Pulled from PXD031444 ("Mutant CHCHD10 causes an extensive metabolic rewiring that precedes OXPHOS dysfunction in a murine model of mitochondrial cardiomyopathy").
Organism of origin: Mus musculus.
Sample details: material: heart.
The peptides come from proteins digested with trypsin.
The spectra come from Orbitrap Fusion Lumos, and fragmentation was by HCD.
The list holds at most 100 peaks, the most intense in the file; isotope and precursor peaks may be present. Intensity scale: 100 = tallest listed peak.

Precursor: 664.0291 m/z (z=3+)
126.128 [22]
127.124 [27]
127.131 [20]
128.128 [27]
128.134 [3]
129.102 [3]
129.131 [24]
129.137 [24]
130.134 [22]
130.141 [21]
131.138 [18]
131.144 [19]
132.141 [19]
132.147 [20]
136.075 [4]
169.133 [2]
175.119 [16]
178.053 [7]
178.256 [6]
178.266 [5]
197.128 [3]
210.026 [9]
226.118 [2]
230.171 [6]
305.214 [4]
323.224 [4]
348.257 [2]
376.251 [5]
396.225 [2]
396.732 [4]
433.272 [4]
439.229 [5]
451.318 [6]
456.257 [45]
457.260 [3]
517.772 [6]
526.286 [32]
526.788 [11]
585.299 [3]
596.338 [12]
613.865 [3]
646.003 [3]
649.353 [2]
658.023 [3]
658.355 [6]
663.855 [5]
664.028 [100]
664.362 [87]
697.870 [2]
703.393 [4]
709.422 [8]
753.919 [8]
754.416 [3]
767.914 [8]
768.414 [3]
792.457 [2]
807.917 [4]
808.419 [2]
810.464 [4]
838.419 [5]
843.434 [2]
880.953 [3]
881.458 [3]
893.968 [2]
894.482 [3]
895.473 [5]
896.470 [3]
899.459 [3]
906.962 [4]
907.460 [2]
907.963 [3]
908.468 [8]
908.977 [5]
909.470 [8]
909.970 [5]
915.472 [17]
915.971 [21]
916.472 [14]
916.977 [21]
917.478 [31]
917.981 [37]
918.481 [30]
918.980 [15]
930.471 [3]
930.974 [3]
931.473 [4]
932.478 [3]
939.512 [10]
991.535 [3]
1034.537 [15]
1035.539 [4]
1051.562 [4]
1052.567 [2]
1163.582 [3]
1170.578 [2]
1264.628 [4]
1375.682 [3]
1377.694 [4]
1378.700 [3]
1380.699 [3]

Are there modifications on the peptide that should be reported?
Yes. To report: a TMTpro tag on the N-terminus.

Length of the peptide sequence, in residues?
Residue count: 15.

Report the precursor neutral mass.
(m/z − 1.00728) × 3 = 1989.065 Da.

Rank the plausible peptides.
  (tmtpro)-AGYLTEPVNREPPSR: very strong

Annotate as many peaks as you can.
| m/z | ion |
|---|---|
| 175.119 | y1 |
| 456.257 | y4 |
| 585.299 | y5 |
| 1051.562 | y9 |
| 526.286 | y9++ |
| 697.870 | y12++ |
| 807.917 | y14++ |
| 376.251 | b1 |
| 433.272 | b2 |
| 596.338 | b3 |
| 709.422 | b4 |
| 810.464 | b5 |
| 939.512 | b6 |
| 703.393 | b10++ |
| 767.914 | b11++ |
| 439.229 | y4-NH3 |
| 838.419 | y7-NH3 |
| 1034.537 | y9-NH3 |
| 517.772 | y9-NH3++ |
| 1163.582 | y10-NH3 |
| 1264.628 | y11-NH3 |
| 792.457 | b5-H2O |
| 348.257 | a1 |
| 658.023 | prec-H2O+++ |
| 658.355 | prec-NH3+++ |
| 664.028 | prec+++ |
| 169.133 | PV-CO internal |
| 197.128 | PV internal |
| 136.075 | immonium Y |
| 305.214 | cleaved tag |
| 126.128 | reporter ion |
| 127.124 | reporter ion |
| 127.131 | reporter ion |
| 128.128 | reporter ion |
| 128.134 | reporter ion |
| 129.131 | reporter ion |
| 129.137 | reporter ion |
| 130.134 | reporter ion |
| 130.141 | reporter ion |
| 131.138 | reporter ion |
| 131.144 | reporter ion |
| 132.141 | reporter ion |
| 132.147 | reporter ion |
| 457.260 | y4 isotope |
| 526.788 | y9++ isotope |
| 664.362 | prec+++ isotope |
| 768.414 | b11++ isotope |
| 808.419 | y14++ isotope |
| 1035.539 | y9-NH3 isotope |
| 1052.567 | y9 isotope |

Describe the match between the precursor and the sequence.
The expected m/z is 664.0274, making the error +2.5 ppm.

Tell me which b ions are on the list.
b1, b2, b3, b4, b5, b6, b10 and b11.